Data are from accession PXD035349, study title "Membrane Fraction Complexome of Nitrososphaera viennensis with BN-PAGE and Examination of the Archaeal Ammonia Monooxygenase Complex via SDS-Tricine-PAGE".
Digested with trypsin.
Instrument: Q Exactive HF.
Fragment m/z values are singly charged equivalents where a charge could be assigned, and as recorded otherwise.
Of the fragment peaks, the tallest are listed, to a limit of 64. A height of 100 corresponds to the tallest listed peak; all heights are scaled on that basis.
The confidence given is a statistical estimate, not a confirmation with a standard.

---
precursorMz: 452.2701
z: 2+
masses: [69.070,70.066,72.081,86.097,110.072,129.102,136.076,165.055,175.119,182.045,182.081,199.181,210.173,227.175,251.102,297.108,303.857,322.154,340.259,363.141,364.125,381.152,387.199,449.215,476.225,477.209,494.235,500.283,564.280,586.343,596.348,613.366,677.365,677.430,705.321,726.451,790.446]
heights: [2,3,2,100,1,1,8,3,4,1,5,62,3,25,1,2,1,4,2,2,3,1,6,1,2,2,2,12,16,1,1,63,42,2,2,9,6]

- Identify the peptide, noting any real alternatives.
  IILLEM[Oxidation]R [near certain]

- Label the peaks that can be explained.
  86.097: immonium L/I; 175.119: y1; 199.181: a2; 227.175: b2; 322.154: y2; 340.259: b3; 387.199: y3-CH4SO; 500.283: y4-CH4SO; 564.280: y4; 613.366: y5-CH4SO; 677.365: y5; 726.451: y6-CH4SO; 790.446: y6

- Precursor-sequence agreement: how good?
  -0.3 ppm, based on a calculated m/z of 452.2702.